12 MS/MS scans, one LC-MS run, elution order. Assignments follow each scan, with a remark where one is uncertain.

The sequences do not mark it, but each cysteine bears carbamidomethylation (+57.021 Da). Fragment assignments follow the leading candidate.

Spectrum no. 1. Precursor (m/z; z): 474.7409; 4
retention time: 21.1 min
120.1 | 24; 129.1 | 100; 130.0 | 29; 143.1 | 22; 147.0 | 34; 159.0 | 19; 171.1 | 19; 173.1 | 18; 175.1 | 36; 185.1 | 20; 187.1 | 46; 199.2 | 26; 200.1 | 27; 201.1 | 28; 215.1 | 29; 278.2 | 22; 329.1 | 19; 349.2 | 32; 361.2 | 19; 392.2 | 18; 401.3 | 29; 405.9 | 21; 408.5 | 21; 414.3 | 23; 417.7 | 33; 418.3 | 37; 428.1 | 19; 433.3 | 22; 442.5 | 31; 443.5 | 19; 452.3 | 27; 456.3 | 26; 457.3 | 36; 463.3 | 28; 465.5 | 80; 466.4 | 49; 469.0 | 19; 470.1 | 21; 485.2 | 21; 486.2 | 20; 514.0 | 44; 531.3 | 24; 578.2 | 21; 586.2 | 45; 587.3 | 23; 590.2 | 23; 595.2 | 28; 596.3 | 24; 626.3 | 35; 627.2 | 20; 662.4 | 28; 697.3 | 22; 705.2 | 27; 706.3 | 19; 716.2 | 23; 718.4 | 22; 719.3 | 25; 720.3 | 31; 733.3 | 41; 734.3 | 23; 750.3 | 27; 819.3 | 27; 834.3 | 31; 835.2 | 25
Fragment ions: 175.1 (y1 +R), 418.3 (y3 +QD), 626.3 (y5 +AH), 697.3 (y6 +A), 349.2 (y6++), 405.9 (y7++ +L), 463.3 (y8++ +D), 514.0 (y9++ +T), 578.2 (y10++ +E), 129.1 (b2++ +KK), 120.1 (imm. F)
Assignment: KKHEAFETDLAAHQDR 0.99
Elemental formula: C81H126N26O27
Mass error: +3.1 ppm
Intensity explained: 22%

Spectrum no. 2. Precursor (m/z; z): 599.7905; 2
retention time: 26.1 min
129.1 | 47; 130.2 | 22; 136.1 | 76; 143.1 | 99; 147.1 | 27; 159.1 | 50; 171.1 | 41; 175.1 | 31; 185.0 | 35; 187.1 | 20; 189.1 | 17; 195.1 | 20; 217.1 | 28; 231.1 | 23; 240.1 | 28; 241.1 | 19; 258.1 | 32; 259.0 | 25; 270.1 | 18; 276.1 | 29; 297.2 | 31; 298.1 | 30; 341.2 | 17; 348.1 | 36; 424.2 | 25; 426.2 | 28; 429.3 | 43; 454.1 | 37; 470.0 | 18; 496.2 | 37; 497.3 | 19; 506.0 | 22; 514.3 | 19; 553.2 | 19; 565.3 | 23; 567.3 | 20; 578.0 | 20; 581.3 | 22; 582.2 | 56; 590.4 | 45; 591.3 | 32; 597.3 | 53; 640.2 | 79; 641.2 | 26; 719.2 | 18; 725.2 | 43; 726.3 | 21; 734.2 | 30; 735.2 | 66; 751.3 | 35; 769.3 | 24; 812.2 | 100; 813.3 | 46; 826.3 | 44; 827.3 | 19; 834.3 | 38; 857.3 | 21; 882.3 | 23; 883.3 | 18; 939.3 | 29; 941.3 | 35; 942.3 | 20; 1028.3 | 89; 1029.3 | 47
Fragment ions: 175.1 (y1 +R), 496.2 (y4 +SYA), 597.3 (y5 +T), 725.2 (y6 +Q), 812.2 (y7 +S), 941.3 (y8 +E), 1028.3 (y9 +S), 171.1 (b2 +GL), 258.1 (b3 +S), 240.1 (b3-H2O), 143.1 (a2), 590.4 (prec-H2O++), 136.1 (imm. Y), 726.3 (y6 13C), 813.3 (y7 13C), 942.3 (y8 13C), 1029.3 (y9 13C)
Assignment: GLSESQTSYAR 0.99
Elemental formula: C49H79N15O20
Mass error: +3.2 ppm
Intensity explained: 38%

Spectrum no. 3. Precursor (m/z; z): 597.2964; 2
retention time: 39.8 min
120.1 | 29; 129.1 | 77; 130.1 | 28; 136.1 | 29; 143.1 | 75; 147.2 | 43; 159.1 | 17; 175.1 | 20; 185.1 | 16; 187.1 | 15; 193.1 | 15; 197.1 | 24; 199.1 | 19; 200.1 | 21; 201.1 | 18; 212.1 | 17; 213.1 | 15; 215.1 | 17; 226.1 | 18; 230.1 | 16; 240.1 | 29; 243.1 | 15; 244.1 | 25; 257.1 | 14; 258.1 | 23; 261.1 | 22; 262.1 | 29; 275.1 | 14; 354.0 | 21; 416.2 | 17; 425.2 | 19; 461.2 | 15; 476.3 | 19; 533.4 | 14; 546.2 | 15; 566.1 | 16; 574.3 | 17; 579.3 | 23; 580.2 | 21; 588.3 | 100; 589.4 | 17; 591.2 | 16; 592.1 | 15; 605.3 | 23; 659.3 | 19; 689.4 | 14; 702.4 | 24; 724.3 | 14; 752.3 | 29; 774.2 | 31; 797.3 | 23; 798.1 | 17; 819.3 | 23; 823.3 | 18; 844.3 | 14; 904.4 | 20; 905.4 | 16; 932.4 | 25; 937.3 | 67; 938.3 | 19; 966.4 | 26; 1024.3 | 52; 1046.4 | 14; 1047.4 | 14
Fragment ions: 147.2 (y1 +K), 262.1 (y2 +D), 476.3 (y4 +TL), 605.3 (y5 +E), 752.3 (y6 +F), 823.3 (y7 +A), 937.3 (y8 +N), 533.4 (y9++ +Q), 257.1 (b2 +QQ), 819.3 (b7), 932.4 (b8 +L), 129.1 (y1-H2O), 244.1 (y2-H2O), 240.1 (b2-NH3), 354.0 (b3-NH3), 425.2 (b4-NH3), 588.3 (prec-H2O++), 120.1 (imm. F), 938.3 (y8 13C)
Assignment: QQNAFETLDK 0.99
Elemental formula: C51H80N14O19
Mass error: +4.9 ppm
Intensity explained: 40%

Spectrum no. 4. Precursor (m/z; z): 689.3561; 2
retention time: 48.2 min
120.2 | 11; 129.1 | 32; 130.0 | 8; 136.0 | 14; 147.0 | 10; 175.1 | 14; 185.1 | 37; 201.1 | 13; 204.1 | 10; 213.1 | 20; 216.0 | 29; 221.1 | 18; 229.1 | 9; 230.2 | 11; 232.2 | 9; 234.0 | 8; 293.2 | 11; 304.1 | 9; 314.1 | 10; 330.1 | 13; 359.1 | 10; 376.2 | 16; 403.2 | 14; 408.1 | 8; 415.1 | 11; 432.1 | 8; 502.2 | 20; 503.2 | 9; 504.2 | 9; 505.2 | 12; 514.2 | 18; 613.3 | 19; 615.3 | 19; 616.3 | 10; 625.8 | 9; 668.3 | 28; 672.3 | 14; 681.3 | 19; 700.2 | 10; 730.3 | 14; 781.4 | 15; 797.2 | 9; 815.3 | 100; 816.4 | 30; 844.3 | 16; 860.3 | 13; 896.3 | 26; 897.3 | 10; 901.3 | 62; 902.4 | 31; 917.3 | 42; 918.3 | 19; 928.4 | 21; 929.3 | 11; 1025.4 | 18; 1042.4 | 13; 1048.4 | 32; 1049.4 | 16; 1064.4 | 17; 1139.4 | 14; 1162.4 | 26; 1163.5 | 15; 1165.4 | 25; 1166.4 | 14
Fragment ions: 147.0 (y1 +K), 204.1 (y2 +G), 432.1 (y4 +DI), 860.3 (y8), 917.3 (y9 +G), 1064.4 (y10 +F), 1165.4 (y11 +T), 213.1 (b2 +LV), 314.1 (b3 +T), 129.1 (y1-H2O), 415.1 (y4-NH3), 928.4 (b9-H2O), 185.1 (a2), 120.2 (imm. F), 918.3 (y9 13C), 1166.4 (y11 13C)
Assignment: LVTFGGENQDIGK 0.95
Elemental formula: C60H96N16O21
Mass error: +2.9 ppm
Intensity explained: 26%

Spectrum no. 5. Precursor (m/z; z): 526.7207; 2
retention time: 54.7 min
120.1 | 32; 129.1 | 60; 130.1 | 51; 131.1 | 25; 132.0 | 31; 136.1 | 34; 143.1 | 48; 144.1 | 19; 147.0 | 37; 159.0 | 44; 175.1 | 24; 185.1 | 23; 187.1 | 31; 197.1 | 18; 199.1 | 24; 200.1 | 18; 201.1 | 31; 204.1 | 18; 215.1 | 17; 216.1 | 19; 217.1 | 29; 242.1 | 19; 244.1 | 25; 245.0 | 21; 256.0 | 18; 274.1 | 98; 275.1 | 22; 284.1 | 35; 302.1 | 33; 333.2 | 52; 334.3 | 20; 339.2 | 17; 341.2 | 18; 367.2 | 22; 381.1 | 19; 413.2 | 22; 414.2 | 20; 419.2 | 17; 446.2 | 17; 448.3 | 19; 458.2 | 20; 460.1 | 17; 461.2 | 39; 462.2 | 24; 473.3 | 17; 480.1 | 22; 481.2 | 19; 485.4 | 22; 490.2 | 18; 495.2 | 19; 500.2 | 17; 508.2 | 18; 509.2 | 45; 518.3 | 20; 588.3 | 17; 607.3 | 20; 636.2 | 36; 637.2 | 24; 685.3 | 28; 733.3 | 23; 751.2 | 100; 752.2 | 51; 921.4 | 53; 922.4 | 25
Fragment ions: 147.0 (y1 +K), 333.2 (y2 +W), 448.3 (y3 +D), 636.2 (y5 +TS), 751.2 (y6 +D), 302.1 (b2 +DW), 129.1 (y1-H2O), 733.3 (y6-H2O), 284.1 (b2-H2O), 500.2 (b4-H2O), 274.1 (a2), 490.2 (a4), 159.0 (imm. W), 752.2 (y6 13C)
Assignment: DWDTSDWK 0.95
Elemental formula: C47H61N11O17
Mass error: +2.0 ppm
Intensity explained: 34%

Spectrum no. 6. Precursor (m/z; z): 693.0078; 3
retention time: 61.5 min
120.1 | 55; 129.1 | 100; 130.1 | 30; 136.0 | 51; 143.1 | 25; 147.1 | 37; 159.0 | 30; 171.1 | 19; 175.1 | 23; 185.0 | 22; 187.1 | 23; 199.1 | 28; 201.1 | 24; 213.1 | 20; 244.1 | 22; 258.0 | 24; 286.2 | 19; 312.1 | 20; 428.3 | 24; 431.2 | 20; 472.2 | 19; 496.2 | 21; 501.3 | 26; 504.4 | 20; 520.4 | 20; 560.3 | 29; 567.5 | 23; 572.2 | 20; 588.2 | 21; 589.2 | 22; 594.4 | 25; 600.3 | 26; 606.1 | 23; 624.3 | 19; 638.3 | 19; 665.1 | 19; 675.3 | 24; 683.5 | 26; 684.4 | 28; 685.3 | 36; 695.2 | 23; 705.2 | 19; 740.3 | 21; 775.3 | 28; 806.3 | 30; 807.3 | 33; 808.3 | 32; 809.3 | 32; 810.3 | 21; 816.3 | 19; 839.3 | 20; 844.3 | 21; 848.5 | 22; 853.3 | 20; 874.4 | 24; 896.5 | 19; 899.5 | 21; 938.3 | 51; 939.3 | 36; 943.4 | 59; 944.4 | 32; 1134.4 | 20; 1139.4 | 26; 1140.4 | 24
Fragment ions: 147.1 (y1 +K), 496.2 (y4 +GYE), 624.3 (y5 +Q), 695.2 (y6 +A), 938.3 (y8 +DQ), 1134.4 (y10 +PV), 600.3 (b5), 844.3 (b7 +PF), 943.4 (b8 +V), 472.2 (b8++), 1139.4 (b10 +PV), 129.1 (y1-H2O), 258.0 (y2-H2O), 572.2 (a5), 816.3 (a7), 120.1 (imm. F), 136.0 (imm. Y), 939.3 (y8 13C), 944.4 (b8 13C)
Assignment: FSDIHPFVPVDQAQGYEK 0.98
Elemental formula: C96H137N23O29
Mass error: +3.0 ppm
Intensity explained: 38%

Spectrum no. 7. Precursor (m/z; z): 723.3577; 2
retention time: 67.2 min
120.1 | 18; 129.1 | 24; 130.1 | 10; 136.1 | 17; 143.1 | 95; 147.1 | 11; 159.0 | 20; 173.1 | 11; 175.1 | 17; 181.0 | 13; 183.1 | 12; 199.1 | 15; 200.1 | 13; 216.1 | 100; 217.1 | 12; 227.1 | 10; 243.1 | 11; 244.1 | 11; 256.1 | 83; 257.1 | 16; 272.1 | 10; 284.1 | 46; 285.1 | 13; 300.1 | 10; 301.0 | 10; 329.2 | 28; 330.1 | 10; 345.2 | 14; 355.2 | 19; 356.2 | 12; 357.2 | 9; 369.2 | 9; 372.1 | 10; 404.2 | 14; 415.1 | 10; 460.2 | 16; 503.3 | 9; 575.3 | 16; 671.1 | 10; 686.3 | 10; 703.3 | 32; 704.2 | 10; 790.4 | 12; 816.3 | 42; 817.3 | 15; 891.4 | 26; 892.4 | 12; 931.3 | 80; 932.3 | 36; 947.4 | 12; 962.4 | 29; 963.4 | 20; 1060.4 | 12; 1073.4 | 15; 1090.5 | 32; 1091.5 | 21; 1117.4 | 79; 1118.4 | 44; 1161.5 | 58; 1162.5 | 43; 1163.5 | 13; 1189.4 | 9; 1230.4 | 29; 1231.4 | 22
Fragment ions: 175.1 (y1 +R), 345.2 (y3 +VA), 460.2 (y4 +D), 575.3 (y5 +D), 703.3 (y6 +Q), 816.3 (y7 +L), 931.3 (y8 +D), 1117.4 (y9 +W), 1230.4 (y10 +L), 216.1 (b2 +SQ), 329.2 (b3 +L), 686.3 (y6-NH3), 301.0 (a3), 1073.4 (a9), 159.0 (imm. W), 704.2 (y6 13C), 817.3 (y7 13C), 932.3 (y8 13C), 1118.4 (y9 13C), 1231.4 (y10 13C)
Assignment: SQLWDLQDDVAR 0.99
Elemental formula: C62H96N18O22
Mass error: +4.3 ppm
Intensity explained: 42%

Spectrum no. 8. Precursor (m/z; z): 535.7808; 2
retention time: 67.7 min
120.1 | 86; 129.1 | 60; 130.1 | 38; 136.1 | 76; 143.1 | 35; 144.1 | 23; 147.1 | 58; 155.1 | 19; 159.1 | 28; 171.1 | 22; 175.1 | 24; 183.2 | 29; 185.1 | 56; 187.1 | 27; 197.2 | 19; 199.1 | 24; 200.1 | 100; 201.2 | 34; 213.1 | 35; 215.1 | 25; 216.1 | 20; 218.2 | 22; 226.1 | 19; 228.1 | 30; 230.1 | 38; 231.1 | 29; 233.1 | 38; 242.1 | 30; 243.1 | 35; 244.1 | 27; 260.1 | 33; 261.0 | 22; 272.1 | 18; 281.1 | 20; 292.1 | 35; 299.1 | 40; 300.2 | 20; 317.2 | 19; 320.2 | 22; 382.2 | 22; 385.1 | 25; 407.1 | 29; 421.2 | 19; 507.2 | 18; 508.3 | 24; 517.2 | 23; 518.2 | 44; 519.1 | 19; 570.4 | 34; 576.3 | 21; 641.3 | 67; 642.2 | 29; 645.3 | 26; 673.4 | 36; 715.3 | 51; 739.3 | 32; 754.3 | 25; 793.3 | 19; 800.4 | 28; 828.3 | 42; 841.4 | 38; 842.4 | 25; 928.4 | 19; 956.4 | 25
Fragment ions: 147.1 (y1 +K), 260.1 (y2 +I), 407.1 (y3 +F), 570.4 (y4 +Y), 641.3 (y5 +A), 754.3 (y6 +L), 841.4 (y7 +S), 421.2 (y7++), 230.1 (b2 +DN), 317.2 (b3 +S), 129.1 (y1-H2O), 242.1 (y2-H2O), 213.1 (b2-NH3), 299.1 (b3-H2O), 793.3 (b7-H2O), 120.1 (imm. F), 136.1 (imm. Y), 642.2 (y5 13C), 842.4 (y7 13C)
Assignment: DNSLAYFIK 0.99
Elemental formula: C50H75N11O15
Mass error: +2.5 ppm
Intensity explained: 37%

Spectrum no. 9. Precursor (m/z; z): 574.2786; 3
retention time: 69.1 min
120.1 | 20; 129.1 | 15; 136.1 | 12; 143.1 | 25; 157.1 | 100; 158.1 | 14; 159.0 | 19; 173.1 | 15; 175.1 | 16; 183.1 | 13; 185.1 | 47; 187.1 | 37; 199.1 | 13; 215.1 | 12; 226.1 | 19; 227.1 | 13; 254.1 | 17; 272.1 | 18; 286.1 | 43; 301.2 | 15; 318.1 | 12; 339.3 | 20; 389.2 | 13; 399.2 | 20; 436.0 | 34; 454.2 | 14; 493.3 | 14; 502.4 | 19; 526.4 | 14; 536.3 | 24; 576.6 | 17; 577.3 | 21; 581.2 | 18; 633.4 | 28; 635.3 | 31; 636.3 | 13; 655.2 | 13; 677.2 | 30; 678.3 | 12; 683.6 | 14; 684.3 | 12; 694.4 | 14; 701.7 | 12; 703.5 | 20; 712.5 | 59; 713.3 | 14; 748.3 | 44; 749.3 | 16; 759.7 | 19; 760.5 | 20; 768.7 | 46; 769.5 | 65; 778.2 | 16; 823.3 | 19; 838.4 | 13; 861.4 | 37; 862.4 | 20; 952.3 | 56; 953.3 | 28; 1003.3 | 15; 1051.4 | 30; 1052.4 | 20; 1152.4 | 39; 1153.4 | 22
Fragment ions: 175.1 (y1 +R), 226.1 (y3++ +FE), 677.2 (y5 +PE), 339.3 (y5++), 778.2 (y6 +T), 1003.3 (y8 +PQ), 502.4 (y8++), 272.1 (b3 +EAA), 157.1 (y1-H2O), 183.1 (b2-H2O), 254.1 (b3-H2O), 399.2 (b8-H2O++), 173.1 (a2), 301.2 (a4), 577.3 (a6), 120.1 (imm. F), 678.3 (y5 13C)
Assignment: EAAGFEIPQTPEFER 0.85; or another sequence or form 0.15
Elemental formula: C77H113N19O26
Mass error: +2.1 ppm
Intensity explained: 25%

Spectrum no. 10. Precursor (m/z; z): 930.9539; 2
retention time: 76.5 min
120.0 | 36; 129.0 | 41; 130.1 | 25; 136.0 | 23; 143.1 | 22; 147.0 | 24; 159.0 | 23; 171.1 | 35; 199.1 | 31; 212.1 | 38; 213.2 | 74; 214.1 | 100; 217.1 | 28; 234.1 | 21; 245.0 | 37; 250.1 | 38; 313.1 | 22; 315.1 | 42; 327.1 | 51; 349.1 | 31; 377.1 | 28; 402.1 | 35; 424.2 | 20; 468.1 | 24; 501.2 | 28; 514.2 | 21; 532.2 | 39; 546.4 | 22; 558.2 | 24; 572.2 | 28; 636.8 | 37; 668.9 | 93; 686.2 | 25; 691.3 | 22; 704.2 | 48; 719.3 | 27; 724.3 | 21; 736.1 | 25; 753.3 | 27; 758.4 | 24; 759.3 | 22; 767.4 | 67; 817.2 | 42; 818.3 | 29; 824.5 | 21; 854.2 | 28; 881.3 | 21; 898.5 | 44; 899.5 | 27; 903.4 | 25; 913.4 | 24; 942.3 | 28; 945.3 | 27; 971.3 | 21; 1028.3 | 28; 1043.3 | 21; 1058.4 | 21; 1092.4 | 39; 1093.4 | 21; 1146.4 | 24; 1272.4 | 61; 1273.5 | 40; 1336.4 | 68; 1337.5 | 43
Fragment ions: 147.0 (y1 +K), 532.2 (y4 +HTM[Oxidation]), 704.2 (y6 +GD), 817.2 (y7 +L), 945.3 (y8 +Q), 1092.4 (y9 +F), 1336.4 (y11 +PF), 668.9 (y11++), 719.3 (y12++ +T), 213.2 (b2 +[Acetyl]-AV), 327.1 (b3 +N), 424.2 (b4 +P), 129.0 (y1-H2O), 377.1 (y3-H2O), 514.2 (y4-H2O), 686.2 (y6-H2O), 120.0 (imm. F), 818.3 (y7 13C), 1093.4 (y9 13C), 1337.5 (y11 13C)
Assignment: [Acetyl]-AVNPTPFFQLGDHTM[Oxidation]K 0.99
Elemental formula: C84H125N21O25S
Mass error: +3.0 ppm
Intensity explained: 37%

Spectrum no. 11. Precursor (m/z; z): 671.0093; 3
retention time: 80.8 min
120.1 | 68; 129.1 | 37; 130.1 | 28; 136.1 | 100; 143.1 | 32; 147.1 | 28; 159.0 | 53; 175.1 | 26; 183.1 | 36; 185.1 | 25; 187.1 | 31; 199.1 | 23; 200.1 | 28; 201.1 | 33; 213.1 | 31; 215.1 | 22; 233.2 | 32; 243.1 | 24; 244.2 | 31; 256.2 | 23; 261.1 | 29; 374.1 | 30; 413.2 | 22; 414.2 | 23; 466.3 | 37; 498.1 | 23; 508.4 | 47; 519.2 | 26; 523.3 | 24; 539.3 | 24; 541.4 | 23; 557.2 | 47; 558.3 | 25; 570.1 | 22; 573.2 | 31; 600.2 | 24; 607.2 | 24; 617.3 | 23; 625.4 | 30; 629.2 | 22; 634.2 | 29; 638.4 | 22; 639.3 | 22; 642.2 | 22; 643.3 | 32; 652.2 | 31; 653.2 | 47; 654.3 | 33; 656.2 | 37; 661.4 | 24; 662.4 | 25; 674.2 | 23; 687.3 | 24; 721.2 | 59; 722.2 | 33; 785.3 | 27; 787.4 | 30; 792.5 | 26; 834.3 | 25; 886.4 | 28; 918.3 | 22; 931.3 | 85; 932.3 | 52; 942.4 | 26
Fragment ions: no assignments
Assignment: no peptide assigned

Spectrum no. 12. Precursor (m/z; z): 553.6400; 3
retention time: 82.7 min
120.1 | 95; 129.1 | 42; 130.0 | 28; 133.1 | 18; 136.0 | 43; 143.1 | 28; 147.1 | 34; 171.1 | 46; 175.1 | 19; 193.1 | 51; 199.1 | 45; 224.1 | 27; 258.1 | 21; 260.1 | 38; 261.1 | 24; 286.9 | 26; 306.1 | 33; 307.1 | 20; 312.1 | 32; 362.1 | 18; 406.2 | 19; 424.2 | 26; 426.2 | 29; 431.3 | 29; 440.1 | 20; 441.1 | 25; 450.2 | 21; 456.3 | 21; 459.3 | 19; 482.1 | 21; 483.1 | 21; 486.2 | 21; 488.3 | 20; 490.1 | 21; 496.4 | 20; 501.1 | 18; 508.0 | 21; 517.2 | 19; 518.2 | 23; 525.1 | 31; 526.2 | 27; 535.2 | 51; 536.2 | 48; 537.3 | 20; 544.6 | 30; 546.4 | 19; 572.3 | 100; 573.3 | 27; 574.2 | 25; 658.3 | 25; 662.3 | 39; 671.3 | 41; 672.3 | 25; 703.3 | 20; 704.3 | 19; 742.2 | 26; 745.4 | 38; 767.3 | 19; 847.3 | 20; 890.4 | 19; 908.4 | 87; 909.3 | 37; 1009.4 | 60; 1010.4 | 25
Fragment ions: 147.1 (y1 +K), 572.3 (y5), 286.9 (y5++), 671.3 (y6 +V), 459.3 (y8++ +FV), 517.2 (y9++ +D), 431.3 (b4), 742.2 (b7 +PVD), 544.6 (b10++ +FVV), 129.1 (y1-H2O), 258.1 (y2-NH3), 175.1 (a2), 120.1 (imm. F), 573.3 (y5 13C)
Assignment: TTDLPVDFVVPSLQK 0.75; or another sequence or form 0.25

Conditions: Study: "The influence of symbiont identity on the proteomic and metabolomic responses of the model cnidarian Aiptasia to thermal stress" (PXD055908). Source organism: Exaiptasia diaphana. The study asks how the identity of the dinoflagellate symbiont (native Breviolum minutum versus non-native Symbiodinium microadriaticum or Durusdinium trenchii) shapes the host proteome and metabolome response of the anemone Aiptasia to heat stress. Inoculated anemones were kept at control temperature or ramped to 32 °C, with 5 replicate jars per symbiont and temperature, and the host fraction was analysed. Digestion enzyme: trypsin. The spectra come from Orbitrap Fusion Lumos, and fragmentation was by HCD. Low-resolution MS/MS; allow 0.5 m/z on fragment masses.